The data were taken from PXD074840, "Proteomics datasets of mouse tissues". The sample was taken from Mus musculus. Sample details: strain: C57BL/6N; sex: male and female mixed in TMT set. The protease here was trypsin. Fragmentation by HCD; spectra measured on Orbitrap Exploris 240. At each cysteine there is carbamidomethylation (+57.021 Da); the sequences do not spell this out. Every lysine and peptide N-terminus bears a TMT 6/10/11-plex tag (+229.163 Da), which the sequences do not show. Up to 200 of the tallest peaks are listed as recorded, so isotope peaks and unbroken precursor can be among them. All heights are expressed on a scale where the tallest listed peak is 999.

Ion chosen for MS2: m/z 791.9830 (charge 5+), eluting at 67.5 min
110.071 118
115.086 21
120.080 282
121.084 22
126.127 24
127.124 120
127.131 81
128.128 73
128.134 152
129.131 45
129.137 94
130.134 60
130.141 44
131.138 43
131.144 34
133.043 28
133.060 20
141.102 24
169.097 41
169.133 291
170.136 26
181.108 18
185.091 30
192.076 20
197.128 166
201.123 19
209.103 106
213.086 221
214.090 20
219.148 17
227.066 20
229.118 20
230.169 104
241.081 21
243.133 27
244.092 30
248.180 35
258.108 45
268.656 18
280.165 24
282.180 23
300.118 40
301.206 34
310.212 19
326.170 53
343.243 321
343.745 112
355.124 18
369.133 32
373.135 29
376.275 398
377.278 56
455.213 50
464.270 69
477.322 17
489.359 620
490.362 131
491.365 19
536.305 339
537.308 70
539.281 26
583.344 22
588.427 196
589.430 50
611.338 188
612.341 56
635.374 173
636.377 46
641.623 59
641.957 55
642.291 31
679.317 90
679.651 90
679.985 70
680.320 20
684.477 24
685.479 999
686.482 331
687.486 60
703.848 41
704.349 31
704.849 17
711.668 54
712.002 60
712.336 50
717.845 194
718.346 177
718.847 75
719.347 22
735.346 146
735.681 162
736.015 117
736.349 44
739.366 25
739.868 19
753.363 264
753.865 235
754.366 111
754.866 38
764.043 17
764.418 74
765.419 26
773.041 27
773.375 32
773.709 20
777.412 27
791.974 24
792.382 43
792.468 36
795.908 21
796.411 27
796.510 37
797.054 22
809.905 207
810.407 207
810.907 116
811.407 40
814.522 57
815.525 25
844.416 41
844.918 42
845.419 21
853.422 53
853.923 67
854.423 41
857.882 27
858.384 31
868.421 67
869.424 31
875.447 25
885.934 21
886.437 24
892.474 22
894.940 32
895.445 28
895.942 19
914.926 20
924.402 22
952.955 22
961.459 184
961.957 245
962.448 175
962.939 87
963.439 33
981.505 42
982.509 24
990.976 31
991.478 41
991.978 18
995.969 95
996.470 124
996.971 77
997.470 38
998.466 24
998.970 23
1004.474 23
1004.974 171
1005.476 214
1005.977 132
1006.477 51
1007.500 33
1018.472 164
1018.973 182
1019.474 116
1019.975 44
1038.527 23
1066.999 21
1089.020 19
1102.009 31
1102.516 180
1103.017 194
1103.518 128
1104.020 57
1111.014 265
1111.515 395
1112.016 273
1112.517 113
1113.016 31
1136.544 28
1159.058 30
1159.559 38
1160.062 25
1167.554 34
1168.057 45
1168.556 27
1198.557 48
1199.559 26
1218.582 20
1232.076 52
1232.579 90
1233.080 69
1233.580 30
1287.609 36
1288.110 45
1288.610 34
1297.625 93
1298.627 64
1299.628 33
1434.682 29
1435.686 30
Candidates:
1. AHCLSEVEHDTMPADLPAIAADFVEDQEVCK	0.90
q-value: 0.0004 | Neutral mass: 3954.879 Da | Stretches of unproven order: H2-D15, A20-D22, F23-V24
Peaks accounted for: 376.275: y1 +K | 536.305: y2 +C | 268.656: y2^2 | 635.374: y3 +V | 764.418: y4 +E | 892.474: y5 +Q | 1007.500: y6 +D | 1136.544: y7 +E | 301.206: b1 +A | 641.623: b15^3 | 1018.472: b16^2 +L | 679.317: b16^3 | 1066.999: b17^2 +P | 711.668: b17^3 | 1102.516: b18^2 +A | 735.346: b18^3 | 1159.058: b19^2 +I | 773.041: b19^3 | 1287.609: b22^2 +AAD | 875.447: y5-NH3 | 1218.582: y8-NH3 | 868.421: y13-NH3^2 | 258.108: int(AAD) | 282.180: int(LPA) | 326.170: int(DLP) | 355.124: int(EDQ-H2O) | 373.135: int(EDQ) | 539.281: int(PAIAAD) | 110.071: Imm-H | 120.080: Imm-F | 133.043: Imm-C(cam) | 230.169: cleaved tag | 126.127: reporter ion | 127.124: reporter ion | 127.131: reporter ion | 128.128: reporter ion | 128.134: reporter ion | 129.131: reporter ion | 129.137: reporter ion | 130.134: reporter ion | 130.141: reporter ion | 131.138: reporter ion | 131.144: reporter ion | 121.084: Imm-F isotope | 377.278: y1 isotope | 537.308: y2 isotope | 636.377: y3 isotope | 641.957: b15^3 isotope | 642.291: b15^3 2nd isotope | 679.651: b16^3 isotope | 679.985: b16^3 2nd isotope | 680.320: b16^3 3rd isotope | 712.002: b17^3 isotope | 712.336: b17^3 2nd isotope | 735.681: b18^3 isotope | 736.015: b18^3 2nd isotope | 736.349: b18^3 3rd isotope | 765.419: y4 isotope | 773.375: b19^3 isotope | 773.709: b19^3 2nd isotope | 1018.973: b16^2 isotope | 1019.474: b16^2 2nd isotope | 1019.975: b16^2 3rd isotope | 1103.017: b18^2 isotope | 1103.518: b18^2 2nd isotope | 1104.020: b18^2 3rd isotope | 1159.559: b19^2 isotope | 1160.062: b19^2 2nd isotope | 1288.110: b22^2 isotope | 1288.610: b22^2 2nd isotope